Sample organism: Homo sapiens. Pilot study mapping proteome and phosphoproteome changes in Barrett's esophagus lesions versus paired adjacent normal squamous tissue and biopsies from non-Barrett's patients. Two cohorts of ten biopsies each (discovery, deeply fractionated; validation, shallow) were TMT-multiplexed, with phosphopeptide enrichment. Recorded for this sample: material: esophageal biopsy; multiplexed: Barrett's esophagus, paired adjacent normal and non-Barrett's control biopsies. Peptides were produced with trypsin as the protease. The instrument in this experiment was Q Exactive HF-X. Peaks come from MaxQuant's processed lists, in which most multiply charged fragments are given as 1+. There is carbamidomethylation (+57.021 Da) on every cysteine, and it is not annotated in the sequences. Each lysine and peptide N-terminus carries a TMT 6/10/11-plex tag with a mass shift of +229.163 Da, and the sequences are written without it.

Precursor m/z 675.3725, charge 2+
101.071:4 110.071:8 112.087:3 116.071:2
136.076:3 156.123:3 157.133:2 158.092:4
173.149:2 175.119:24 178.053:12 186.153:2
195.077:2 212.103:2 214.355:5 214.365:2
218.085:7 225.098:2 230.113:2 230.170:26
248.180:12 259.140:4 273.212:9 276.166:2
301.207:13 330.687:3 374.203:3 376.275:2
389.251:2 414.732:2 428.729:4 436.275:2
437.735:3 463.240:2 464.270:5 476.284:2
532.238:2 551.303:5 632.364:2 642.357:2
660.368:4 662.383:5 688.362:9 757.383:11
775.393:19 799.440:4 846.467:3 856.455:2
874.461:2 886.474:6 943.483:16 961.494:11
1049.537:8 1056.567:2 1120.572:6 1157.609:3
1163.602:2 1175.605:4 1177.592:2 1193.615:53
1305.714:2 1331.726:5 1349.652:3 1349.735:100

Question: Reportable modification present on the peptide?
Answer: No, none to report.

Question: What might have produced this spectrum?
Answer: AYSHSVSLTR
How sure: high

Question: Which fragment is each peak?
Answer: parent+ at 1349.735; intact tag at 230.170; y1+ at 175.119; b5+ at 775.393; b7-H2O+ at 943.483; b1+ at 301.207; b5-H2O+ at 757.383; b7+ at 961.494; b4+ at 688.362; a1+ at 273.212; imm. H at 110.071; y9+ at 1049.537; y8+ at 886.474; y6+ at 662.383; b3+ at 551.303; b2+ at 464.270; y1-NH3+ at 158.092; y7+ at 799.440; a4+ at 660.368; b6-H2O++ at 428.729; y2-NH3+ at 259.140; imm. R-NH3 at 112.087; b9-H2O+ at 1157.609; a6+ at 846.467; imm. Y at 136.076; b6++ at 437.735; a2+ at 436.275; y2+ at 276.166; y4+ at 476.284; y3+ at 389.251; b6-H2O+ at 856.455; b8-H2O+ at 1056.567; b6+ at 874.461

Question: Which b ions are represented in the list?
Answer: b1, b2, b3, b4, b5, b6 and b7.

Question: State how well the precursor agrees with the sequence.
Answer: The calculated m/z is 675.3724, so the error is +0.2 ppm.

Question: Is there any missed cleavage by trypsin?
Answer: Count: 0.

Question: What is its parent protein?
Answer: IgGFc-binding protein (FCGBP, Q9Y6R7), residues 535 to 544.